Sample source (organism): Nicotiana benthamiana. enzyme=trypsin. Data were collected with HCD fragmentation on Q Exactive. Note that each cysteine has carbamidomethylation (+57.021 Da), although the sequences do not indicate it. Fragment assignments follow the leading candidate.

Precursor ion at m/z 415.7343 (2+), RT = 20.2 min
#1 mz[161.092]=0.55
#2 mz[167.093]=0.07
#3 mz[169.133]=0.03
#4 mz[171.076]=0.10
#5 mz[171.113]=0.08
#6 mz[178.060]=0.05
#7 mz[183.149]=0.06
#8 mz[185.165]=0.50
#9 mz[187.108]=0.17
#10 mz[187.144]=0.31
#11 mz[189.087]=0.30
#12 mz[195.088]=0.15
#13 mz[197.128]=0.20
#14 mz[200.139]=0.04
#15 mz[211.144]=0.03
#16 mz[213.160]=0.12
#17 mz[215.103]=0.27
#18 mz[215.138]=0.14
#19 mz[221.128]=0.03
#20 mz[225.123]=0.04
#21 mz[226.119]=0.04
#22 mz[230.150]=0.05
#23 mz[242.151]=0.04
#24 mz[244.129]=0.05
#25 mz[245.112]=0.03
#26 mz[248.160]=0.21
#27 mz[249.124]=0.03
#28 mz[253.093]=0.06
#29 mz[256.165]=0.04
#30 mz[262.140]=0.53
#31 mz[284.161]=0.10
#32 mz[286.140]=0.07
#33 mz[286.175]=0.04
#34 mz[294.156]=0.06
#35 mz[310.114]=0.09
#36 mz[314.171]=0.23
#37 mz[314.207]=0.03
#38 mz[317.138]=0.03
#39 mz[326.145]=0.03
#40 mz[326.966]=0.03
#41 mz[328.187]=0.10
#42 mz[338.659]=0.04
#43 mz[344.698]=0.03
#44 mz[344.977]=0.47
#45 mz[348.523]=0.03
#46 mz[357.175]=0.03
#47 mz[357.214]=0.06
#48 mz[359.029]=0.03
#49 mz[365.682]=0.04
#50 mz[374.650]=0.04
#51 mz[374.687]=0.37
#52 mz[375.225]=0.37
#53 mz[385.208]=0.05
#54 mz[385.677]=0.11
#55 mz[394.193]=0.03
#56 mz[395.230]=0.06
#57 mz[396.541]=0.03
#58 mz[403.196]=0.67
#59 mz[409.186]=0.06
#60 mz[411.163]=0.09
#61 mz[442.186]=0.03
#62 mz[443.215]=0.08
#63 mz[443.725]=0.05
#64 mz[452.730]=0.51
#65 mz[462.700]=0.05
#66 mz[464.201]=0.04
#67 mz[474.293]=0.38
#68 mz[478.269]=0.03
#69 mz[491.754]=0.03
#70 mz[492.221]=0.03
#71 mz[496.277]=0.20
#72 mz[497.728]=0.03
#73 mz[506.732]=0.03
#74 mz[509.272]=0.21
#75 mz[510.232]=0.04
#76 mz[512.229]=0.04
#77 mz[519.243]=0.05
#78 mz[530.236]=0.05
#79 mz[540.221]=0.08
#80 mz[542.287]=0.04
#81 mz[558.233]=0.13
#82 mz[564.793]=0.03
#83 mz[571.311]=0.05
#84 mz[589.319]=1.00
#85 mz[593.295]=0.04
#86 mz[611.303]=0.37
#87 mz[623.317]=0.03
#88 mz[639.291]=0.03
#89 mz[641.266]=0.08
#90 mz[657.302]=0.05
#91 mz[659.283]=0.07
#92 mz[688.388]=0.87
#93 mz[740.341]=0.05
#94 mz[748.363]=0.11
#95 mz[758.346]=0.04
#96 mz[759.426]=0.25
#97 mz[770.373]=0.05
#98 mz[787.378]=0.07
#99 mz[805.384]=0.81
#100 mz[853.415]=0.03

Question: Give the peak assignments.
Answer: 262.140 -> y2 | 375.225 -> y3 | 474.293 -> y4 | 589.319 -> y5 | 688.388 -> y6 | 344.698 -> y6++ | 759.426 -> y7 | 242.151 -> b3 | 357.175 -> b4 | 244.129 -> y2-H2O | 245.112 -> y2-NH3 | 357.214 -> y3-H2O | 571.311 -> y5-H2O | 286.140 -> internal-AVD | 314.171 -> internal-VDV | 328.187 -> internal-DVL | 385.208 -> internal-AVDV | 443.215 -> internal-DVLD

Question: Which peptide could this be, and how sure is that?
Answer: AAVDVLDK
Confidence: secure